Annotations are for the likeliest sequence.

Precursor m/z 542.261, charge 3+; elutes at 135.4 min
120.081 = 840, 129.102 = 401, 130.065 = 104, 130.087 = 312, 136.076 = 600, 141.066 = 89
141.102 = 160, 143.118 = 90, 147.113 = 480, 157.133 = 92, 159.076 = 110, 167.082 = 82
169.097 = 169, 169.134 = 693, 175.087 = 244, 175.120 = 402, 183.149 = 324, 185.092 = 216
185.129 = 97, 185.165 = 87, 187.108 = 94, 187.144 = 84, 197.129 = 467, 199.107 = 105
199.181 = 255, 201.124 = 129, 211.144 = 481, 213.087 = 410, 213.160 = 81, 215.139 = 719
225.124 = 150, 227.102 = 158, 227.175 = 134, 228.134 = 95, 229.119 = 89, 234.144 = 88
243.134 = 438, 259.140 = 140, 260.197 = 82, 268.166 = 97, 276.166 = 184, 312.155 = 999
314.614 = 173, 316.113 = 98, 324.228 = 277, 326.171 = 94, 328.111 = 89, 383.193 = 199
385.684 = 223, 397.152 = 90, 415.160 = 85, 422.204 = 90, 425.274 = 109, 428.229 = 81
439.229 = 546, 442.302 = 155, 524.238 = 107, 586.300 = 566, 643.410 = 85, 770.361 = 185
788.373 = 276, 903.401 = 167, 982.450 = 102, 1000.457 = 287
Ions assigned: 175.120 (y1), 276.166 (y2), 439.229 (y3), 586.300 (y4), 788.373 (y5), 903.401 (y6), 1000.457 (y7), 243.134 (b2), 259.140 (y2-NH3), 422.204 (y3-NH3), 770.361 (y5-H2O), 385.684 (y5-H2O^2+), 982.450 (y7-H2O), 225.124 (b2-H2O), 215.139 (a2), 268.166 (int APV), 312.155 (int PVD), 383.193 (int APVD), 415.160 (int PDW[Oxidation]), 524.238 (int PVDPD), 120.081 (F immonium), 136.076 (Y immonium)
Call: ELAPVDPDW[Oxidation]FYTR
Confidence in the match: 90%
PTMs: oxidation on W9 | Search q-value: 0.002 | From protein: Small ribosomal subunit protein eS19 (rps-19, O18650) | Position in protein: 45-57 | Neutral mass: 1623.761 Da

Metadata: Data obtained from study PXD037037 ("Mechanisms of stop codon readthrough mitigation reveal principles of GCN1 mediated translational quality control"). Organisms in this study: Caenorhabditis elegans and Homo sapiens. Digest: trypsin. Which instrument and fragmentation? Q Exactive HF and HCD.